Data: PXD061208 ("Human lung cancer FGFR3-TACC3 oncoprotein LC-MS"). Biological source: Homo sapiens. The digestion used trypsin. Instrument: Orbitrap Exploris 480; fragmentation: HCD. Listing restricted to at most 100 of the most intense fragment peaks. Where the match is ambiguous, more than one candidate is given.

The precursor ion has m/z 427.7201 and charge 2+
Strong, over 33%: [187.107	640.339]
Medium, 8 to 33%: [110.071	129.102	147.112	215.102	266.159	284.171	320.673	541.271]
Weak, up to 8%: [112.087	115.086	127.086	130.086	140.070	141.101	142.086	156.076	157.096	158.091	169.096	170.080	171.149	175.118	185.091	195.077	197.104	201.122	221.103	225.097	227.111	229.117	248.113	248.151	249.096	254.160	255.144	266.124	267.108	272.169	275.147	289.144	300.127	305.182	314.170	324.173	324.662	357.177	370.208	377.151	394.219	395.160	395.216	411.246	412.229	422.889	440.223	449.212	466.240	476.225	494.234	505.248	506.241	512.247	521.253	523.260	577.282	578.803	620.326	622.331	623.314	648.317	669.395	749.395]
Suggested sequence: DVVEQHK [high]
Precursor error: -4.4 ppm; Cleavages seen: 6 of 6
Peak identities:
a2 187.107
y5 640.339
b2 215.102
y2 284.171
immonium H 110.071
y4 541.271
y1-H2O 129.102
y2-H2O 266.159
y1 147.112
y5²⁺ 320.673
y4-H2O 523.260
y1-NH3 130.086
y3-H2O 394.219
internal VEQH 494.234
y3 412.229
y5-H2O 622.331
internal VEQ 357.177
internal VE 229.117
internal VE-CO 201.122
internal QH 266.124
y5-NH3 623.314
b3 314.170
y6²⁺ 370.208